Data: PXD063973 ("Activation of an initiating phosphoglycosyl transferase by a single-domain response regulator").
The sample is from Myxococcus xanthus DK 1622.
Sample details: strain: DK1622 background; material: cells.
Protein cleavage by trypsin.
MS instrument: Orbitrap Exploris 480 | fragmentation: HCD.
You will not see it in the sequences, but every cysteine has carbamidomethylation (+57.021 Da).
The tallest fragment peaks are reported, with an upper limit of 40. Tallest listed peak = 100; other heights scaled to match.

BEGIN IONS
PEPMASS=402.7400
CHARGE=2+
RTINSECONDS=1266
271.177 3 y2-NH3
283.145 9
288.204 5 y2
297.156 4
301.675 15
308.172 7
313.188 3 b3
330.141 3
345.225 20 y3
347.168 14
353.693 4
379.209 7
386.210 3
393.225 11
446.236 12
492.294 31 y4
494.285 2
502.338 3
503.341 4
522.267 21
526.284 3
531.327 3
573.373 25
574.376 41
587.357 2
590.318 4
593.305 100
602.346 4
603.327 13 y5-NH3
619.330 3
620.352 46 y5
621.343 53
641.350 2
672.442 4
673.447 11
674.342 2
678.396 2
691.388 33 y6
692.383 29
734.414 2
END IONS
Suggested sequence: LAQFGLR
ID confidence: 0.99
Modifications: none; Theoretical neutral mass: 803.4654 Da; Intensity explained: 27%; From protein: Uncharacterized protein (MXAN_5324, Q1D1J9); Position in protein: 58-64; Peptide ends: one end was not made by the enzyme; Residues the ladder does not order: L6-R7